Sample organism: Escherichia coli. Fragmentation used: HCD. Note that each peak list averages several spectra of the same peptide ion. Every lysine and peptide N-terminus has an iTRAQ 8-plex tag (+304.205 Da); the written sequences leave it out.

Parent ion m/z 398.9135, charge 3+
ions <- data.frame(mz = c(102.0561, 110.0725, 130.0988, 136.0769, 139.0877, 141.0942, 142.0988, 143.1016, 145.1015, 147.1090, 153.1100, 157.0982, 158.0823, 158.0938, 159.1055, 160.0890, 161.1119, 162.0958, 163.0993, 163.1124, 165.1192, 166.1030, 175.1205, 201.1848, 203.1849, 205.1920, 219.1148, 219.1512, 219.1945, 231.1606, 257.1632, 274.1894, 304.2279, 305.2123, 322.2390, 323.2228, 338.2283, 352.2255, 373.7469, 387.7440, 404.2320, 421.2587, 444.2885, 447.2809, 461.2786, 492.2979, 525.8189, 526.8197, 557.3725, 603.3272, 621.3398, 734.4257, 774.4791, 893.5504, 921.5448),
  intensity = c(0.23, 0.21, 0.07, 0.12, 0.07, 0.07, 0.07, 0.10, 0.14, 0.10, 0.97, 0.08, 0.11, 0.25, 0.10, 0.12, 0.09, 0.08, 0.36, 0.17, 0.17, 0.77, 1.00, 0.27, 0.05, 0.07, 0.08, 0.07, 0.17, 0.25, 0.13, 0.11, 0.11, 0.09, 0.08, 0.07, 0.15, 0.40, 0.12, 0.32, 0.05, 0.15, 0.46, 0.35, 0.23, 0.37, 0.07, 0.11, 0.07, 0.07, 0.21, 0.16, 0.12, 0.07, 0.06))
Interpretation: RLEAFVR - 0.99
PTMs: only the fixed ones
Matched intensity: 41%
Bond coverage: 6 of 6
Residues the ladder does not order: none
Fragment matches:
m/z 102.0561: immonium E
m/z 158.0938: y1-NH3+
m/z 175.1205: y1+
m/z 231.1606: b1++
m/z 257.1632: y2-NH3+
m/z 274.1894: y2+
m/z 305.2123: whole tag
m/z 352.2255: b3++
m/z 387.7440: b4++
m/z 404.2320: y3-NH3+
m/z 421.2587: y3+
m/z 461.2786: b5++
m/z 492.2979: y4+
m/z 557.3725: b2-NH3+
m/z 603.3272: y5-H2O+
m/z 621.3398: y5+
m/z 734.4257: y6+
m/z 774.4791: b4+
m/z 893.5504: a5+
m/z 921.5448: b5+